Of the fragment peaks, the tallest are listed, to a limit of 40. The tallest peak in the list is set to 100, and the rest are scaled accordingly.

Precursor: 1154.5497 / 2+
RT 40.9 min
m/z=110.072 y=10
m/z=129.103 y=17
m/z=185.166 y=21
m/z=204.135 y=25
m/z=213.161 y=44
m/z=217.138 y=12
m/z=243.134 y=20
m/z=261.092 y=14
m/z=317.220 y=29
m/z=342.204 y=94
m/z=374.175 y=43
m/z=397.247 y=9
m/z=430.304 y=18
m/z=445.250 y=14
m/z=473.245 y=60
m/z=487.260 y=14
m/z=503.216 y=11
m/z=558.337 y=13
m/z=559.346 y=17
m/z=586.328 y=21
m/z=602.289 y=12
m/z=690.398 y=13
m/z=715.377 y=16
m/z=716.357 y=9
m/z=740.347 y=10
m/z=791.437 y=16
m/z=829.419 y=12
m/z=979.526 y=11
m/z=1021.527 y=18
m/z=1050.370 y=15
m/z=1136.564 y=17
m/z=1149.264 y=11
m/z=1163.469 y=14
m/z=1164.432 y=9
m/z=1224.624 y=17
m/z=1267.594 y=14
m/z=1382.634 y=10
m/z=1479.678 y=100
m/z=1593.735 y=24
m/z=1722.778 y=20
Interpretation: VLEMIENPDMDTETMEILGK
ID confidence: very strong, 99%
Error: +7.1 ppm
Share of listed intensity explained: 85%
Protein: Phosphoesterase, RecJ-like:TrkA-N:Phosphoesterase, DHHA1 (MMP0285, Q6M0I5)
Residues: 340-359
Organism: Methanococcus maripaludis
Neutral mass: 2307.085 Da
Order not fixed by the main ion series: V1-L2, T12-E13, G19-K20
Ions assigned:
mz,ion
129.103,y1-H2O
185.166,a2
204.135,y2
213.161,b2
243.134,LE internal
261.092,EM internal
317.220,y3
342.204,b3
374.175,LEM internal
430.304,y4
445.250,a4
473.245,b4
487.260,LEMI internal
503.216,EMIE internal
558.337,a5
559.346,y5
586.328,b5
690.398,y6
715.377,b6
740.347,y13++
791.437,y7
829.419,b7
1021.527,y9
1136.564,y10
1267.594,y11
1382.634,y12
1479.678,y13
1593.735,y14
1722.778,y15

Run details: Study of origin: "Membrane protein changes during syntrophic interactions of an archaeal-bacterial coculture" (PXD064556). The study's record names Nitratidesulfovibrio vulgaris str. Hildenborough and Methanococcus maripaludis S2. Recorded for this sample: material: whole cells; medium: CCMA medium, anaerobic, 37 °C; time: stationary phase. The enzyme used for digestion was trypsin. The peptide ions were fragmented by HCD; the mass spectrometer was Orbitrap Exploris 480.